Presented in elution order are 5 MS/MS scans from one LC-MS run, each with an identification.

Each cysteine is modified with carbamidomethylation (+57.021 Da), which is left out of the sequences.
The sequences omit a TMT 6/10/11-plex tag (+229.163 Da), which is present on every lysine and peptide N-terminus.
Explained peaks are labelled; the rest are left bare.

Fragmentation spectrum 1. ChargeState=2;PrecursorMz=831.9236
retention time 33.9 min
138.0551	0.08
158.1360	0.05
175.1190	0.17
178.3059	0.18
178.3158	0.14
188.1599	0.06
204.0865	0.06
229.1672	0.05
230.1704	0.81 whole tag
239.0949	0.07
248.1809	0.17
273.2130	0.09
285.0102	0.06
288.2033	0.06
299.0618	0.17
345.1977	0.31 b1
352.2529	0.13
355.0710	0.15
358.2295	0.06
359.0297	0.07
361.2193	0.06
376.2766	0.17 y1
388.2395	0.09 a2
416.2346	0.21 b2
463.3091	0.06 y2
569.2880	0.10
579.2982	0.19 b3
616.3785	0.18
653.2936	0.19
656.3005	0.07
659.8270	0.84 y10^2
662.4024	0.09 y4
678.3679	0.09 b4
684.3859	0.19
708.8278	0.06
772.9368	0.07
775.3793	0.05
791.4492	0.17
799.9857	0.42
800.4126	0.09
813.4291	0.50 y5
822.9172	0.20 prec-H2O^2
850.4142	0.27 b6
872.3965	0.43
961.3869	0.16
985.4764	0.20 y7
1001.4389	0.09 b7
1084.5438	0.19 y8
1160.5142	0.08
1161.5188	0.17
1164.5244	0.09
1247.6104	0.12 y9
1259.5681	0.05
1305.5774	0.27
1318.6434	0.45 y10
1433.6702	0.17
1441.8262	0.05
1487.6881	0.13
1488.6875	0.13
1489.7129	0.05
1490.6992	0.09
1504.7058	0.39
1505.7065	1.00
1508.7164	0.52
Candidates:
- DAYVGDEAQSK, carrying a sodium ion in place of a proton (+21.982 Da) at an undetermined site [90%]

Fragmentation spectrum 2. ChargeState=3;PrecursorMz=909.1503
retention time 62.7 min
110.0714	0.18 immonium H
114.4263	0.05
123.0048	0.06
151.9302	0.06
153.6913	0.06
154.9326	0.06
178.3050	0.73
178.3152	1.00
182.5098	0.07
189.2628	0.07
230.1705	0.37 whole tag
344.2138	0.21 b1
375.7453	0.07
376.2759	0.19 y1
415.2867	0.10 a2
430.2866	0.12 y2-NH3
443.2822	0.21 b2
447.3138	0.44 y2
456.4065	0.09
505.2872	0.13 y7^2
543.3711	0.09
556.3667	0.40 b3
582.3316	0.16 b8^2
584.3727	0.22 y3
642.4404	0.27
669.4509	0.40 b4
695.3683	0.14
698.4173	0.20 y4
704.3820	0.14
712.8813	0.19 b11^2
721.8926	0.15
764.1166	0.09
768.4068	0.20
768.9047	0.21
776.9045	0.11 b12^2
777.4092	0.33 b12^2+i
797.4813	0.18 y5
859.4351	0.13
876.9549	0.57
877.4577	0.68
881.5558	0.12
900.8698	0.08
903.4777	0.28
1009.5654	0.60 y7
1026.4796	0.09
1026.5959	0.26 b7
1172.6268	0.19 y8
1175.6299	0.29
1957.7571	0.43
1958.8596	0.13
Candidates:
- NVIIWGNHSSSQYPDVNHAK selected as M+1 [99%]
Formula: C116[13C]8H188N32[15N]2O35 | Cleavages seen: 14 of 19

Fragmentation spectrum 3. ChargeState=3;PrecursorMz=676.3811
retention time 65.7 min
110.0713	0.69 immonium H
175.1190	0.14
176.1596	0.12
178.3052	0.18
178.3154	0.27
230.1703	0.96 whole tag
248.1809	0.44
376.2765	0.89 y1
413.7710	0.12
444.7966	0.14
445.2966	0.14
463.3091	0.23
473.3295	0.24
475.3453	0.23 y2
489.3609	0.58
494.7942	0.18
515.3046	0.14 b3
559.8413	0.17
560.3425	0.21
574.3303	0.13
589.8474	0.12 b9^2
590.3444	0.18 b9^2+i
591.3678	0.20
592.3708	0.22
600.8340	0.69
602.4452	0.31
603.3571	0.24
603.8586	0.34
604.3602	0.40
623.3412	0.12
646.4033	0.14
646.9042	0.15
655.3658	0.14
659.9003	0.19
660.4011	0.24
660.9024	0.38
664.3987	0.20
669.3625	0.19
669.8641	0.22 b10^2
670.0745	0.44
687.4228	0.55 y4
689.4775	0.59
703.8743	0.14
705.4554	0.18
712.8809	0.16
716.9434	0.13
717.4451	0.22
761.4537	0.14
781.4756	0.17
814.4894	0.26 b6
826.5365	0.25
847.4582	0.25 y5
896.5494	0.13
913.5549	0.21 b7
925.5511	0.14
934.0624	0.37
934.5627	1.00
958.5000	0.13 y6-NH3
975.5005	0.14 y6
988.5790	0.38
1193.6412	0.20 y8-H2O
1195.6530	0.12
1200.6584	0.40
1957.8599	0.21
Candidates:
- LGDVISVHQCPDVK selected as M+2 [99%]
Formula: C83[13C]8H151N21[15N]2O26S | Cleavages seen: 8 of 13

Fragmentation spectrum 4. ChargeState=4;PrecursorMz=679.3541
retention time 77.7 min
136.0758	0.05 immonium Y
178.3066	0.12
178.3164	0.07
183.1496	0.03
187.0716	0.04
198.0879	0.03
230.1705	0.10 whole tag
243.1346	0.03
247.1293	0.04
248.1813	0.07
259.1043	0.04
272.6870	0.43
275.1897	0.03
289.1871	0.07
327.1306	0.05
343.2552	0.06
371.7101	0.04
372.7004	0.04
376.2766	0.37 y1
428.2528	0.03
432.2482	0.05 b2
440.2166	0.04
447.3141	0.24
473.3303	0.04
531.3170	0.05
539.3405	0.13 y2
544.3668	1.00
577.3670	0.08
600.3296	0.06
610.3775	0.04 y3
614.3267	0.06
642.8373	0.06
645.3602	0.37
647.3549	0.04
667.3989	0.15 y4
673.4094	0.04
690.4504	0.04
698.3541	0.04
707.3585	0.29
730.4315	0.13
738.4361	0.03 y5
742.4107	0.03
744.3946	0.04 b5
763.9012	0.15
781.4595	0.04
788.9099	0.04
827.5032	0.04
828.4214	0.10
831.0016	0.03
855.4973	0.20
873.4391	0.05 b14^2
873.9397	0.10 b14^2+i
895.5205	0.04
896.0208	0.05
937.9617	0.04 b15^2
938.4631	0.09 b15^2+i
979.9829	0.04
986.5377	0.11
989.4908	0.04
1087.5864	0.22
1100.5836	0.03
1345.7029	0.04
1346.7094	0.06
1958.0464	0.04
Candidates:
- AMPNTLMFRPADGNETAGAYK selected as M+1 [90%]
Formula: C113[13C]8H191N29[15N]2O35S2 | Cleavages seen: 9 of 20

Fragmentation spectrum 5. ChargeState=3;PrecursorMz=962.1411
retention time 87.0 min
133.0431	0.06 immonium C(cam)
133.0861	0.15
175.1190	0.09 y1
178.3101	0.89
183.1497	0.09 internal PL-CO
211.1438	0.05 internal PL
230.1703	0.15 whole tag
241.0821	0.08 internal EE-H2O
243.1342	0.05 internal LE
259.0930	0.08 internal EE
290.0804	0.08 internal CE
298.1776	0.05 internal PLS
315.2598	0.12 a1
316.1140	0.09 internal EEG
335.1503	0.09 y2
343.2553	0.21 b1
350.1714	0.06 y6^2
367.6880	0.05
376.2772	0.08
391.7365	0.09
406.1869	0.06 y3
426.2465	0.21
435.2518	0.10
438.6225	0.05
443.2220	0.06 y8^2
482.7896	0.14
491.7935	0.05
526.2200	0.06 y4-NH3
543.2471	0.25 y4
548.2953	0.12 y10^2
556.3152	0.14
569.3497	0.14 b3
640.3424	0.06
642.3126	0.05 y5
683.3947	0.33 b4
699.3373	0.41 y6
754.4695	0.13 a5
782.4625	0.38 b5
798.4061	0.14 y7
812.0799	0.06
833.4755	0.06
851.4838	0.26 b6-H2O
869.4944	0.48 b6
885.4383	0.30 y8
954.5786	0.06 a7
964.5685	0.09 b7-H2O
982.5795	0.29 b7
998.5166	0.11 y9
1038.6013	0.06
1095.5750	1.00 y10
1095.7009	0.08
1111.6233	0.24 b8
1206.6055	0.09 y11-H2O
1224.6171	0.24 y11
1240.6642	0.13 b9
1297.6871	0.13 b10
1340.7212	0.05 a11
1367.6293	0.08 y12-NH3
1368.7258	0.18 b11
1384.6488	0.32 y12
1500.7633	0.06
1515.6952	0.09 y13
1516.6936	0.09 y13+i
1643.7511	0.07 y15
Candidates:
- LPENVSLEEGAMCEPLSVGVHACR selected as M+1 [99%]
Formula: C118[13C]4H200N33[15N]O40S3 | Cleavages seen: 22 of 23

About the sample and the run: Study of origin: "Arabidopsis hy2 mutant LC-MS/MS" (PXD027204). The sample was taken from Arabidopsis thaliana. The proteins underwent trypsin digestion. Run on Orbitrap Fusion Lumos, fragmented with HCD.